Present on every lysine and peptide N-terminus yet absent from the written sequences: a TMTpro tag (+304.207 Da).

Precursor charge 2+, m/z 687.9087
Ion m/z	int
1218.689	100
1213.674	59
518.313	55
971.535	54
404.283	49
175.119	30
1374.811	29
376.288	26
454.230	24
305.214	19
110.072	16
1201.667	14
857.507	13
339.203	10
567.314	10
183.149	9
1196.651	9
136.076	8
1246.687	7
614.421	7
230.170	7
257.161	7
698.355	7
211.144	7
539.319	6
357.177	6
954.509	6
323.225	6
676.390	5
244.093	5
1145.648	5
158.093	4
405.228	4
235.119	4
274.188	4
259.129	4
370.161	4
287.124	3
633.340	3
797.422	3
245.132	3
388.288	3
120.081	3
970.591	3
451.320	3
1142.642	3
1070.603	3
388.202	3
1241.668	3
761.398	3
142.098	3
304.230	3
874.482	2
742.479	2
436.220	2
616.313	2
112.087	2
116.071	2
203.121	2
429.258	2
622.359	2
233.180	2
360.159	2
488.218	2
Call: VPLQDLMVR
Confidence in the match: near certain
Runners-up: -
Calculated monoisotopic mass: 1373.8025 Da
Mass error: +0.2 ppm
Explained intensity: 55%
Bonds covered: 8 of 8
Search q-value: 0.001
Protein: Aspartyl aminopeptidase (DNPEP, Q9ULA0)
Residues: 410-418
Taxon: Homo sapiens
Fragment matches: 175.119 = y1 | 274.188 = y2 | 405.228 = y3 | 518.313 = y4 | 633.340 = y5 | 761.398 = y6 | 874.482 = y7 | 971.535 = y8 | 404.283 = b1 | 614.421 = b3 | 742.479 = b4 | 857.507 = b5 | 970.591 = b6 | 158.093 = y1-NH3 | 257.161 = y2-NH3 | 388.202 = y3-NH3 | 616.313 = y5-NH3 | 954.509 = y8-NH3 | 376.288 = a1 | 1374.811 = prec | 339.203 = internal PLQ | 357.177 = internal LQD | 360.159 = internal DLM | 454.230 = internal PLQD | 488.218 = internal QDLM | 567.314 = internal PLQDL | 698.355 = internal PLQDLM | 112.087 = imm. R-NH3 | 305.214 = whole tag

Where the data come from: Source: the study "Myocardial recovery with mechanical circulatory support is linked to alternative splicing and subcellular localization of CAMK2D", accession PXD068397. The sample is from Homo sapiens. Enzymatic digestion was performed using trypsin. Data were collected on Q Exactive HF-X. Multiply charged fragments may be listed at their singly charged m/z, since the data were charge-deconvoluted.